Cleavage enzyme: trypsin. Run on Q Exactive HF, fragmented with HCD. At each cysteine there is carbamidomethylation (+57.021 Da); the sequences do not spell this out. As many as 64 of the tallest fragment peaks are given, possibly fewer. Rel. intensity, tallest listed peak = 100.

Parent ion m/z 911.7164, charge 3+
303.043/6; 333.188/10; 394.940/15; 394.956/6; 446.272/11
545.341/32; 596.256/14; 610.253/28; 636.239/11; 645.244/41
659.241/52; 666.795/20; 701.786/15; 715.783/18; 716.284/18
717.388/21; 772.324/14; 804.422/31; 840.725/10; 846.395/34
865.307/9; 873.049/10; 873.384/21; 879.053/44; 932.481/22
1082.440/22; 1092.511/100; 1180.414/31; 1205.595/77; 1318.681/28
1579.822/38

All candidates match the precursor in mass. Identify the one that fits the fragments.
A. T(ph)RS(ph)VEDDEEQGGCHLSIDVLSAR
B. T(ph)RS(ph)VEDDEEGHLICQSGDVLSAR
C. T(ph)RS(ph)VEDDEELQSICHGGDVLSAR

B

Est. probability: 0.99
Peak identities:
y10 1092.511
y11 1205.595
b11-H3PO4^2+ 659.241
precursor-H3PO4^3+ 879.053
y5 545.341
y8 804.422
b10-H3PO4 1180.414
y12 1318.681
y9 932.481
y7 717.388
b12-H3PO4^2+ 13C 716.284
b12-H3PO4^2+ 715.783
b13-H3PO4^2+ 772.324
y4 446.272
y3 333.188
b7-H3PO4 865.307